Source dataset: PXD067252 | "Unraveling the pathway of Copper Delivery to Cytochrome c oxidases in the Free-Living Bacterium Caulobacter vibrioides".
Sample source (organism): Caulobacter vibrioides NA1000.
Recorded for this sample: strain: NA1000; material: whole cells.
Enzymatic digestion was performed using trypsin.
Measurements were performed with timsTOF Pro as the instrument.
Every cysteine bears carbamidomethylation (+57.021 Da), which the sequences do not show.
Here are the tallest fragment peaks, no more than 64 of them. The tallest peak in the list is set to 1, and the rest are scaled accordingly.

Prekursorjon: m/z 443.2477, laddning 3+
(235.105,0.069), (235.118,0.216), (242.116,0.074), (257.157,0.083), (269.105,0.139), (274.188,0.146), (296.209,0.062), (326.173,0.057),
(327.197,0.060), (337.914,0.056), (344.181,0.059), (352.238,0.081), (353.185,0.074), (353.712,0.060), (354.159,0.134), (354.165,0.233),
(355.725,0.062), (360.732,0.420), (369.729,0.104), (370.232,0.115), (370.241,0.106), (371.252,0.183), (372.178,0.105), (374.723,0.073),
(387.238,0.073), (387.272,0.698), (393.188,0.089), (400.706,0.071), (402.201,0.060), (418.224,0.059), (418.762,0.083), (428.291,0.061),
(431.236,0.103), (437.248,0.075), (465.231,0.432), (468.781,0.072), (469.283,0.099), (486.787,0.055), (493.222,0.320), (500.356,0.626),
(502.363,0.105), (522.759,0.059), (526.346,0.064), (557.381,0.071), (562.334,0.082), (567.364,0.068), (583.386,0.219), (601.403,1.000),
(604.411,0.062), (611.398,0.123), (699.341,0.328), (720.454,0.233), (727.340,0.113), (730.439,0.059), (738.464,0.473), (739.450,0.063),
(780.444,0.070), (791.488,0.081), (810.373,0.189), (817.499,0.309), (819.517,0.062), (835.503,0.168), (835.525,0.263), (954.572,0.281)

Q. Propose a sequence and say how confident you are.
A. {"[Gln->pyro-Glu]-QLMHPHTLIVR": "confident, 99%"}

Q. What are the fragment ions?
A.
274.188: y2
387.272: y3
500.356: y4
601.403: y5
738.464: y6
369.729: y6++
835.525: y7
486.787: y8++
493.222: b4
727.340: b6
257.157: y2-NH3
370.241: y3-NH3
583.386: y5-H2O
720.454: y6-H2O
360.732: y6-H2O++
817.499: y7-H2O
954.572: y8-H2O
810.373: b7-H2O
465.231: a4
699.341: a6
437.248: p-H2O+++
235.118: int HP
269.105: int MH
372.178: int HPH
562.334: int PHTLI